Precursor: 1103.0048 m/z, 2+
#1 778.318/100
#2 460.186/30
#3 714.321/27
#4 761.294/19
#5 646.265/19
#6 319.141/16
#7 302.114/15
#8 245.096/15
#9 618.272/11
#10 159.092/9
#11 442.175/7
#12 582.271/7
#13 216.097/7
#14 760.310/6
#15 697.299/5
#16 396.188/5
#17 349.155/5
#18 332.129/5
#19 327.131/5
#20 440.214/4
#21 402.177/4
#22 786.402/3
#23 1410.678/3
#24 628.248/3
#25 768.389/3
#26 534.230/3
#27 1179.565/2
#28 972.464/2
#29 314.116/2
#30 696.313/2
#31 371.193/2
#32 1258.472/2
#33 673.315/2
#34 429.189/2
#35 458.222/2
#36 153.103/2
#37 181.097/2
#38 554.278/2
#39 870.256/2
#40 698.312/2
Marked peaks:
y6 778.318
int(PM[+15.9949]SQ) 460.186
y6-CH4SO 714.321
y6-NH3 761.294
int(PM[+15.9949]SQW) 646.265
y2 319.141
y2-NH3 302.114
int(PM[+15.9949]) 245.096
imm. W 159.092
int(QS) 216.097
y6-H2O 760.310
int(PM[+15.9949]S) 332.129
b4-H2O 440.214
int(SQW) 402.177
b8 786.402
b15-NH3 1410.678
b8-H2O 768.389
y4 534.230
b9 972.464
int(PM[+15.9949]S-H2O) 314.116
b3 371.193
y3-H2O 429.189
b4 458.222
b5-NH3 554.278
Proposed peptide: IEQSLGSAWNGAGGVPM[+15.9949]SQWN 0.90
Formula: C95H141N27O32S; Error: -0.3 ppm; Share of listed intensity explained: 82%; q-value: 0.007; Source protein: Carbohydrate binding domain cbm49 protein (ACA1_245650, L8GK98); Precursor neutral mass: 2203.995 Da; Cleavage: one end was not made by the enzyme; Stretches of unproven order: I1-Q3, L5-A8, N10-V15, P16-M17, S18-Q19, W20-N21

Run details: Sample origin: Acanthamoeba castellanii str. Neff. Conditions of this sample: strain: Neff; material: purified mature cyst walls. Protease used: trypsin.